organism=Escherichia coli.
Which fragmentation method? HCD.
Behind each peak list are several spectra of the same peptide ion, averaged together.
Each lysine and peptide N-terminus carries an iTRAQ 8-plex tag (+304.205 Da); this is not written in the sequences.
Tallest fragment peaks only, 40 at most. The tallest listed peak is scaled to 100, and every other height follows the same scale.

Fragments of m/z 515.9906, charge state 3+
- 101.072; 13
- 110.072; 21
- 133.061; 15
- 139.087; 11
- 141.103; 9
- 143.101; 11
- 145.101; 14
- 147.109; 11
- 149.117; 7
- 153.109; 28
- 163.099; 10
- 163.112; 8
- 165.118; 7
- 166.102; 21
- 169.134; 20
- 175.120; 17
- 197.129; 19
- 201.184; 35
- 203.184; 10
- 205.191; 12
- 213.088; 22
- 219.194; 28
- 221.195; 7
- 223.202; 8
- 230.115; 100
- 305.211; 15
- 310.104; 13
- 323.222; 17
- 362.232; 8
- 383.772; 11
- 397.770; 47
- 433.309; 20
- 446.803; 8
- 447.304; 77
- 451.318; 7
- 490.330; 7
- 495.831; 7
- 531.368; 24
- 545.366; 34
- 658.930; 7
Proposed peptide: GKVPVINPN
Assignment confidence: 99%
PTMs: only the fixed ones; Chemical formula: C56[13C]14H120N18[15N]2O18; Calculated mass: 1544.9500 Da; Protein match: Modulator of FtsH protease HflC (hflC, P0ABC3); Species: Escherichia coli; Order not shown by the fragments: I6-N7
Marked peaks:
133.06 → y1
169.13 → internal VP-CO
197.13 → internal VP
213.09 → y2-NH3
230.12 → y2
305.21 → tag ion
362.23 → b1
397.77 → b2++
447.30 → b3++
495.83 → b4++
545.37 → b5++
658.93 → b7++